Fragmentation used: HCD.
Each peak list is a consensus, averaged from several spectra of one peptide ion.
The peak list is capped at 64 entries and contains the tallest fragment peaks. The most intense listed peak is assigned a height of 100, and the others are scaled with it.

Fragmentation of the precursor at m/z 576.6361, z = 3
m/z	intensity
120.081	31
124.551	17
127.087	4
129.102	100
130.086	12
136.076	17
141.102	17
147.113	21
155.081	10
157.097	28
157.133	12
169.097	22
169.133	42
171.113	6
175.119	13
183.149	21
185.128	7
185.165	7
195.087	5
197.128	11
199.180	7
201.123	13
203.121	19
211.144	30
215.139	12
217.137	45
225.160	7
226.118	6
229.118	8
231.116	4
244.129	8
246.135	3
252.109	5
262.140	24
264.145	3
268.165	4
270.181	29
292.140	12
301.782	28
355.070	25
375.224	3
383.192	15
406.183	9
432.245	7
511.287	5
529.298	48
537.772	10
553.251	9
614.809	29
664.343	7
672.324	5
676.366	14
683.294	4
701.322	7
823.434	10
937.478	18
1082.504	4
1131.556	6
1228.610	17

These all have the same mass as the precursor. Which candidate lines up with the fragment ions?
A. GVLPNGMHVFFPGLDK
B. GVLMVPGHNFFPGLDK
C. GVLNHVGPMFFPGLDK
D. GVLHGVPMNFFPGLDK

GVLMVPGHNFFPGLDK (B). Series b and y, matched ions: 9 for A, 15 for B, 9 for C and 10 for D.

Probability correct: 0.99
Peak annotations:
ion	m/z
immonium F	120.081
internal PG-CO	127.087
a2	129.102
y1-NH3	130.086
y1	147.113
internal PG	155.081
b2	157.097
internal VP-CO	169.133
internal GL	171.113
internal GH	195.087
internal VP	197.128
internal LD-CO	201.123
internal MV-CO	203.121
internal LD	229.118
internal MV	231.116
y2-H2O	244.129
internal HN	252.109
y2	262.140
internal PGL	268.165
b3	270.181
internal PGH	292.140
y3	375.224
internal PGLD	383.192
internal PGHN	406.183
y4	432.245
y5-H2O	511.287
y5	529.298
y9²⁺	537.772
internal PGHNF	553.251
y11²⁺	614.809
y12²⁺	664.343
y6	676.366
y7	823.434
y8	937.478
y10	1131.556
y11	1228.610